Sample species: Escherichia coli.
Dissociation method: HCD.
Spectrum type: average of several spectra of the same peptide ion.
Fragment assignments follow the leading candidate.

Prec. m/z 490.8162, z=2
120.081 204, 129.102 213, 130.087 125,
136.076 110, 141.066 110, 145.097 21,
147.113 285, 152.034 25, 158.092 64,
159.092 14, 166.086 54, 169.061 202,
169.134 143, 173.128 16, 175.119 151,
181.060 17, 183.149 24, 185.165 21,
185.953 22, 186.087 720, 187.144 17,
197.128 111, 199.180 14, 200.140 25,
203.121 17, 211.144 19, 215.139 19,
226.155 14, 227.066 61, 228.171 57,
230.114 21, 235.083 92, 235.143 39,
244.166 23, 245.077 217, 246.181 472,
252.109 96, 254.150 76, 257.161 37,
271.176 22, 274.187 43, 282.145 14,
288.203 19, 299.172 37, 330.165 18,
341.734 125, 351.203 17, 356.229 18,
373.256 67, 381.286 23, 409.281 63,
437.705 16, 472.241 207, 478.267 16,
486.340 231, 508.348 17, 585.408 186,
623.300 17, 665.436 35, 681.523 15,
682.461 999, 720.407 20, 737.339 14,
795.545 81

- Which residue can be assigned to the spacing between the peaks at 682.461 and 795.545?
  The residue mass of leucine or isoleucine (L/I) is 113.084, which matches the gap of 113.084.

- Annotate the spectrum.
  {"y(1)": 175.119, "y(2)": 274.187, "y(3)": 373.256, "y(4)": 486.340, "y(5)": 585.408, "y(6)": 682.461, "y(6) 2+": 341.734, "y(7)": 795.545, "b(2)": 186.087, "b(3)": 299.172, "y(2)-NH3": 257.161, "y(3)-NH3": 356.229, "y(6)-NH3": 665.436, "b(2)-NH3": 169.061, "b(3)-NH3": 282.145, "b(5)-NH3": 478.267, "a(2)": 158.092, "a(3)": 271.176, "internal-PV-CO": 169.134, "internal-LP-CO": 183.149, "internal-PV": 197.128, "internal-LP": 211.144, "internal-PVLV": 409.281, "internal-PVLVV": 508.348, "a(2) 13C": 159.092}

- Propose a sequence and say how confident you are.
  ANLPVLVVR (confidence 99%)

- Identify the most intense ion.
  Ion: y(6). m/z: 682.461. Corresponds to the last 6 residues (PVLVVR), charge 1+.

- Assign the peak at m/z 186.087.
  The identity of the m/z 186.087 peak is b(2): the first 2 residues (AN), charge 1+.

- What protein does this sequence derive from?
  Universal stress protein UP12 (uspG, P39177), residues 134 to 142.